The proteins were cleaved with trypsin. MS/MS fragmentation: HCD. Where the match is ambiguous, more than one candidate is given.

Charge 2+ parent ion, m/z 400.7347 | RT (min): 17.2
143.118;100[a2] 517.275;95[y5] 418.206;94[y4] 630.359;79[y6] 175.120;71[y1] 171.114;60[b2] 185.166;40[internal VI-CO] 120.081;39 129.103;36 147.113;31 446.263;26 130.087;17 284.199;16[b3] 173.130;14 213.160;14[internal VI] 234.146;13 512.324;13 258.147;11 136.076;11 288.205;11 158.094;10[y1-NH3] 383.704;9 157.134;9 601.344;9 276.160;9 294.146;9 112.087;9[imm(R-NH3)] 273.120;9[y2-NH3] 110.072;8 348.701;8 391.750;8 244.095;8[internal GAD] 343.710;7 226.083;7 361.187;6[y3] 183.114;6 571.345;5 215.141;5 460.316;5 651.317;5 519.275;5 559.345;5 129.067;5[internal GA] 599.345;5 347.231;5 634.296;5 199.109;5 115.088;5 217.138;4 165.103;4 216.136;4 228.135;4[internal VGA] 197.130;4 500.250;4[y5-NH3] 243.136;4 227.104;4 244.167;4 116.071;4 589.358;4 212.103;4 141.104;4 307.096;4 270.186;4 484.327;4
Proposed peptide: AVIVGADR, 0.95
Formula: C34H61N11O11
Calculated mass: 799.4552 Da
Mass error: -0.4 ppm
Explained intensity: 60%
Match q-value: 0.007
Residues whose order the peaks leave open: A1-V2, A6-D7